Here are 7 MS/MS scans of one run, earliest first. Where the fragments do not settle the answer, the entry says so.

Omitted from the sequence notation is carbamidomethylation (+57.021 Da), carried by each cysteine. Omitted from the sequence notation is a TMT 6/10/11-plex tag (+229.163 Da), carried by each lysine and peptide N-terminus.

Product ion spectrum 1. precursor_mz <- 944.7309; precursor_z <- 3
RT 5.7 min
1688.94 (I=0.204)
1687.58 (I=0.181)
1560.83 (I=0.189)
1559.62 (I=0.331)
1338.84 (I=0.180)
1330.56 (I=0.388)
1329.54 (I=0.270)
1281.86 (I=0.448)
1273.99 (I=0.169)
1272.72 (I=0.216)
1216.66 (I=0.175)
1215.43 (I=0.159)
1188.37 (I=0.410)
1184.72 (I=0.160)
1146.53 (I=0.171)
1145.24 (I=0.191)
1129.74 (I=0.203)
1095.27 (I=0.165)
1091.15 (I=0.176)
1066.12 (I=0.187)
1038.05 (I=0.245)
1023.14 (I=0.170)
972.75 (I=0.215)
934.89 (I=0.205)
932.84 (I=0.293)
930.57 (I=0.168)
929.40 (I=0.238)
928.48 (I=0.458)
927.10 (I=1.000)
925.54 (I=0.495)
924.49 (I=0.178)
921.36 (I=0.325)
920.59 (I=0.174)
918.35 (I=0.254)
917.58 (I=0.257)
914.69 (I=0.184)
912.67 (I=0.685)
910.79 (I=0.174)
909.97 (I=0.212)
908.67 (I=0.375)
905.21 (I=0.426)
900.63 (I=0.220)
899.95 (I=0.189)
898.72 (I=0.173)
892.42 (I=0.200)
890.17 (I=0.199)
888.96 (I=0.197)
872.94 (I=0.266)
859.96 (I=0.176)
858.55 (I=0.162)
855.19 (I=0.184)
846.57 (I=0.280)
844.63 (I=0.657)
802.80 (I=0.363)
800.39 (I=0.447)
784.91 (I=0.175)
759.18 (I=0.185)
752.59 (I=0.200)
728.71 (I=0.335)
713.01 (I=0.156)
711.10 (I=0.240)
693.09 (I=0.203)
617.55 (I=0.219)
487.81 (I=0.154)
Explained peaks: {"759.18": "y7", "1145.24": "y10", "752.59": "y13^2+", "1273.99": "y22^2+", "1687.58": "b13", "844.63": "b13^2+", "908.67": "b14^2+", "1188.37": "b19^2+", "924.49": "b7-18", "1329.54": "b10 or b22^2+"}
Possible sequences:
- GPGDEEQEEETQEQEEGDEGEPR, 60%
- something else, 40%

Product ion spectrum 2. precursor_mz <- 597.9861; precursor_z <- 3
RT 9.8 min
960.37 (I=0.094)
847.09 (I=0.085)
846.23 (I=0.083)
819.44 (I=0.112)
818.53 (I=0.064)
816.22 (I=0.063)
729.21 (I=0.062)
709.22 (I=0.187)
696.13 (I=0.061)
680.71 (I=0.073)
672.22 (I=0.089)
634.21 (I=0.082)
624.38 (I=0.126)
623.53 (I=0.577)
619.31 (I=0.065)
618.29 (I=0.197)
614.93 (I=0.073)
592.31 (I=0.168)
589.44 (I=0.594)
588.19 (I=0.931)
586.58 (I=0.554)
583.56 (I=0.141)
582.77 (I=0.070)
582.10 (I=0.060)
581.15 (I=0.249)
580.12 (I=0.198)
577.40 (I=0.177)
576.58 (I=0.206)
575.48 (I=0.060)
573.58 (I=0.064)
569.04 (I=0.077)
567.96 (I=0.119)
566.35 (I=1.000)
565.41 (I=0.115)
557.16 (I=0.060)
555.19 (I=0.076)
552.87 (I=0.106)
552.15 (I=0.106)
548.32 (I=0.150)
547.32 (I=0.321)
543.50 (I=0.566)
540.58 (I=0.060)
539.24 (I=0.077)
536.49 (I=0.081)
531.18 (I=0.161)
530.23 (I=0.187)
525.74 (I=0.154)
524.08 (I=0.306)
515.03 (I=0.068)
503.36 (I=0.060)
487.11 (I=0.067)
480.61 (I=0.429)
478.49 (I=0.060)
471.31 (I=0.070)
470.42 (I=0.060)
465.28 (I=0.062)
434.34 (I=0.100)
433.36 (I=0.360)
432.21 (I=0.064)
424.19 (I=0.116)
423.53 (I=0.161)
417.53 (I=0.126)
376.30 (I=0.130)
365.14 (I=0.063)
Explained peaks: {"376.30": "y1", "433.36": "y2", "547.32": "y3", "618.29": "y4", "417.53": "y7^2+", "846.23": "b6", "480.61": "b7^2+", "524.08": "b8^2+", "552.15": "b9^2+", "588.19": "b10^2+", "623.53": "b11^2+", "709.22": "b13^2+", "530.23": "y3-17", "543.50": "b9-18^2+", "592.31": "p-18^3+", "434.34": "y2 iso1", "548.32": "y3 iso1", "619.31": "y4 iso1"}
Possible sequences:
- AENCAALSGAANGK, 90%

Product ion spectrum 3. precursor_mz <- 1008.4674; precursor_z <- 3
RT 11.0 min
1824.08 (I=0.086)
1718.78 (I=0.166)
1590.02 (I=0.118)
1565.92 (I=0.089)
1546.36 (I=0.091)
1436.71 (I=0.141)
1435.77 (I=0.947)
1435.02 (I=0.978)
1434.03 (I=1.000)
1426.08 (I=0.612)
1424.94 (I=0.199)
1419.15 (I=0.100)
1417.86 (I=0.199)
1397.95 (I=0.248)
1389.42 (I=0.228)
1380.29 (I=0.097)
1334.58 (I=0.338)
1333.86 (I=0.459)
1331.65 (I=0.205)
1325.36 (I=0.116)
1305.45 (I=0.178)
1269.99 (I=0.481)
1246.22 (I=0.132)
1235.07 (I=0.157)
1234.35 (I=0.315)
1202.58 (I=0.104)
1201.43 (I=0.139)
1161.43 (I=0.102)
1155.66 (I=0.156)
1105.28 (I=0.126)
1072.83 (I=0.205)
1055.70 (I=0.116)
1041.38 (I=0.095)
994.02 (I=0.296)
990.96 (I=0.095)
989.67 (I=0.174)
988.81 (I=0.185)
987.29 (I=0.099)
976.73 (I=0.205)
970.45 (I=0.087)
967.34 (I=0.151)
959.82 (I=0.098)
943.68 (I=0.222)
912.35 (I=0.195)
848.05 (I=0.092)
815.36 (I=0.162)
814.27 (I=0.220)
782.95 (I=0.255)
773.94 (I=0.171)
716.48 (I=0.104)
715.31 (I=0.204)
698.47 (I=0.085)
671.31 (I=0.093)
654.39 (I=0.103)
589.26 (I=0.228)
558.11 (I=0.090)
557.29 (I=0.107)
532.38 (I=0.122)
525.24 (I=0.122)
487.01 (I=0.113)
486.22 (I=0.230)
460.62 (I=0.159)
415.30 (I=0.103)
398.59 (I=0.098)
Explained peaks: {"532.38": "y2", "1435.77": "y9", "782.95": "y10^2+", "912.35": "y12^2+", "976.73": "y13^2+", "1041.38": "y14^2+", "1234.35": "y18^2+", "1269.99": "y19^2+", "1305.45": "y20^2+", "1333.86": "y21^2+", "415.30": "b2", "486.22": "b3", "557.29": "b4", "715.31": "b6", "943.68": "b8", "1201.43": "b10", "988.81": "b16^2+", "698.47": "b6-17", "716.48": "b6 iso1", "1202.58": "b10 iso1", "1436.71": "y9 iso1"}
Possible sequences:
- QGAAGTVEEEEEEEEEEEEEKR, 99%

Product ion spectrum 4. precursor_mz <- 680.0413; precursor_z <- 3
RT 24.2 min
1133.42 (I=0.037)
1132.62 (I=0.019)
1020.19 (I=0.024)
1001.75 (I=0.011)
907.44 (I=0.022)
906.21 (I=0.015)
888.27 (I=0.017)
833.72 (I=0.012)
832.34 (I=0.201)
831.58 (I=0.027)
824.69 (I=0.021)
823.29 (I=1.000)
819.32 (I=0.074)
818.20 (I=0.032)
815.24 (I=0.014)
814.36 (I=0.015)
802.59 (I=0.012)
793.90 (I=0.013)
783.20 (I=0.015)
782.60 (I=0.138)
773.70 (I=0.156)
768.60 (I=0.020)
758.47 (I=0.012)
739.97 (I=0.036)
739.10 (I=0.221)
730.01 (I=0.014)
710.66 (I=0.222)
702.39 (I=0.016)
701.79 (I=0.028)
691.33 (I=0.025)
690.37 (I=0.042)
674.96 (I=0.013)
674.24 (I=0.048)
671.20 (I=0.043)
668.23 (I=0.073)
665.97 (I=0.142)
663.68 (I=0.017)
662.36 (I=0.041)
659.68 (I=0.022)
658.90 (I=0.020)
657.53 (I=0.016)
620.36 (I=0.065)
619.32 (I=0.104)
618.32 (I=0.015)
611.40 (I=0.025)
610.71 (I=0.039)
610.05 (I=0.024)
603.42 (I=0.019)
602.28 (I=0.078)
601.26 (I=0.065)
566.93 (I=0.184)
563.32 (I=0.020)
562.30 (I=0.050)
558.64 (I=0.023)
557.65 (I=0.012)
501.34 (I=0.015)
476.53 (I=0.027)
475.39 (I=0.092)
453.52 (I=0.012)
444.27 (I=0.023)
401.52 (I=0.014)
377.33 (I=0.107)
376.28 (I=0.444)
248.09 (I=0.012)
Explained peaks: {"376.28": "y1", "475.39": "y2", "562.30": "y3", "619.32": "y4", "690.37": "y5", "819.32": "y6", "1133.42": "y9", "818.20": "b6", "566.93": "b9^2+", "739.10": "b13^2+", "782.60": "b14^2+", "832.34": "b15^2+", "665.97": "b11-18^2+", "823.29": "b15-18^2+", "710.66": "b12^2+ or y12^2+", "377.33": "y1 iso1", "476.53": "y2 iso1", "563.32": "y3 iso1", "691.33": "y5 iso1"}
Possible sequences:
- TASESISNLSEAGSVK, 99%

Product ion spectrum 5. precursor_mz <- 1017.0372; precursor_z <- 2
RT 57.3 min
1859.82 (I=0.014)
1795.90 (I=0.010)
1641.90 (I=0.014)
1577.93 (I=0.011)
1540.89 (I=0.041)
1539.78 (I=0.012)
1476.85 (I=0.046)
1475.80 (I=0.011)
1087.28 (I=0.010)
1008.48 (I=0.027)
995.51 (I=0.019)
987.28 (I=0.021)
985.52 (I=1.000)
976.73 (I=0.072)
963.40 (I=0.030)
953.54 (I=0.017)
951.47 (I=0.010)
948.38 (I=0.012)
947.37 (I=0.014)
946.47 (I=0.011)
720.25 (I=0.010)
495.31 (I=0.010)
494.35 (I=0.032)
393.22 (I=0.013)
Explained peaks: {"393.22": "b1", "494.35": "b2", "495.31": "b2 iso1"}
Possible sequences:
- YTPEQVAM(+15.99)ATVTALHR, 90%

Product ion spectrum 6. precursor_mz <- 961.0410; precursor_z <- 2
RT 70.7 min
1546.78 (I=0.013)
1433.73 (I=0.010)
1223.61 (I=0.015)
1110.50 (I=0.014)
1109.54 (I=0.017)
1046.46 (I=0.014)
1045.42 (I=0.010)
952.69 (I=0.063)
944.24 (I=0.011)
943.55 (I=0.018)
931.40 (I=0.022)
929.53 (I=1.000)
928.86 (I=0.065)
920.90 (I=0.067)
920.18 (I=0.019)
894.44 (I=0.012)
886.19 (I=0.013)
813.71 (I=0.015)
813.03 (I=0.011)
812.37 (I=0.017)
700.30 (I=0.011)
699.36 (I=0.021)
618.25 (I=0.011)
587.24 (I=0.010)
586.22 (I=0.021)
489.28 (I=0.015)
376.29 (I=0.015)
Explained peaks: {"489.28": "y2", "894.44": "y5", "586.22": "b3", "699.36": "b4", "952.69": "p-17^2+", "587.24": "b3 iso1", "700.30": "b4 iso1"}
Possible sequences:
- LNELLTNM(+15.99)EELK, 90%

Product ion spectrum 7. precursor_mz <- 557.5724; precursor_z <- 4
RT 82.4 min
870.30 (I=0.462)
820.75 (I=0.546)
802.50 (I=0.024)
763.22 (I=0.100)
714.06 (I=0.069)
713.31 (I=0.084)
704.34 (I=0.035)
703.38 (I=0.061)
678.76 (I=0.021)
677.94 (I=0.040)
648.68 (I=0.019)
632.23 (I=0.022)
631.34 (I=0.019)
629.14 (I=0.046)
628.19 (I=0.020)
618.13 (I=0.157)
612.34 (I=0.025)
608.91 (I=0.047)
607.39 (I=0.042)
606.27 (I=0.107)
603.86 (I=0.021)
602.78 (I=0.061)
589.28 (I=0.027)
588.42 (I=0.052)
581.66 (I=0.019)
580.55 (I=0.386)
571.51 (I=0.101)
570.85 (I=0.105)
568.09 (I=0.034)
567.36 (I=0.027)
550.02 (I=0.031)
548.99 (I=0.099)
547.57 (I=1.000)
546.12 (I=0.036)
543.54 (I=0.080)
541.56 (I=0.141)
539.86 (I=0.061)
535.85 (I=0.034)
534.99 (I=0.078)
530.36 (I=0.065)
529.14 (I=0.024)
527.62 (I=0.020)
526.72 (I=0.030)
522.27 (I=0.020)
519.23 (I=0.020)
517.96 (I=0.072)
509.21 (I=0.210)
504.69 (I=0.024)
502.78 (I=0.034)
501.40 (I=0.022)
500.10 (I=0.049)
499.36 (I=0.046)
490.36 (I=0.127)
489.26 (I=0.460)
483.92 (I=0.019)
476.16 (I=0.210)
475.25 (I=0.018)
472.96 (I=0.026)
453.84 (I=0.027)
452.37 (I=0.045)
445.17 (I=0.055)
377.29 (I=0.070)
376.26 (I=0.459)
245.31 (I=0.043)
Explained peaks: {"376.26": "y1", "489.26": "y2", "588.42": "y3", "703.38": "y4", "802.50": "y5", "606.27": "b3", "677.94": "b9^2+", "713.31": "b10^2+", "476.16": "b10^3+", "763.22": "b11^2+", "509.21": "b11^3+", "820.75": "b12^2+", "547.57": "b12^3+", "870.30": "b13^2+", "580.55": "b13^3+", "618.13": "b14^3+", "571.51": "y3-17", "541.56": "y12^3+ or b12-18^3+", "377.29": "y1 iso1", "490.36": "y2 iso1", "607.39": "b3 iso1", "704.34": "y4 iso1"}
Possible sequences:
- NFDYHVLHVAVDVIK, 99%

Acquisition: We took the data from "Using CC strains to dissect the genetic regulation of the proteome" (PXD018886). Source species: Mus musculus. Sample details: material: liver; strain: Collaborative Cross inbred strains (mixed); mixed: 10 Collaborative Cross mice of both sexes plus pooled reference channel. The enzyme used for digestion was trypsin. Acquisition: CID on Orbitrap Fusion Lumos. Expect fragment mass errors of up to 0.5 m/z.